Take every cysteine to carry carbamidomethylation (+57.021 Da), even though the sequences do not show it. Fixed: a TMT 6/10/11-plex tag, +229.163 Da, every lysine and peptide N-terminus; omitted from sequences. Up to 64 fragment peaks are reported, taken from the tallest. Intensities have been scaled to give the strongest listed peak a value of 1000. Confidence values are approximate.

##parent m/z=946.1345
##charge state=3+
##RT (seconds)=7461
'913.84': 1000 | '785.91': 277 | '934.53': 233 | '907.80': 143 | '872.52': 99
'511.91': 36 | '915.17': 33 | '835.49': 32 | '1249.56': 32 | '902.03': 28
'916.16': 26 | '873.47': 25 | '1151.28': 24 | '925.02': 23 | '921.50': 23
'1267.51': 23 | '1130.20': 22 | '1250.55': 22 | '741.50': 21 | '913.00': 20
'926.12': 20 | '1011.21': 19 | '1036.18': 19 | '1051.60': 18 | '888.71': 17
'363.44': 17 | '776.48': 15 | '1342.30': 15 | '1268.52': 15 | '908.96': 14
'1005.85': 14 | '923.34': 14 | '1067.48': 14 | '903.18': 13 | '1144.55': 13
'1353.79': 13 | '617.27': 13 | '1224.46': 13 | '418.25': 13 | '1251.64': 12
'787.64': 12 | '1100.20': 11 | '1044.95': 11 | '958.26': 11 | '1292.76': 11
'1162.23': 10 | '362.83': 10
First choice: TSPCQS[Phospho]PTVPEYSAPSLPIRPSR
Confidence: 65%
Next best: TS[Phospho]PCQSPTVPEYSAPSLPIRPSR, 10%; TSPCQSPT[Phospho]VPEYSAPSLPIRPSR, 10%; something unlisted, 15%
Observed mass: 2835.382 Da
Marked peaks (top candidate): 511.91 (y9^2) | 785.91 (y14^2) | 872.52 (b13^2 or b6-H3PO4) | 907.80 (b14^2 or b15-H3PO4^2) | 913.84 (precursor-H3PO4^3) | 925.02 (y17-H2O^2) | 1249.56 (b9-H2O) | 1267.51 (b9) | 1268.52 (b9+i)

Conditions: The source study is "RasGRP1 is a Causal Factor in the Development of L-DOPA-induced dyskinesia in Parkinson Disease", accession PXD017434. The sample originates from Mus musculus. The sample: material: striatum; treatment: L-DOPA; extract: phosphopeptide enrichment (Fe-NTA). The peptides result from digestion with trypsin. Data were collected with CID fragmentation on Orbitrap Fusion. The fragment scans are low resolution (about ±0.5 m/z).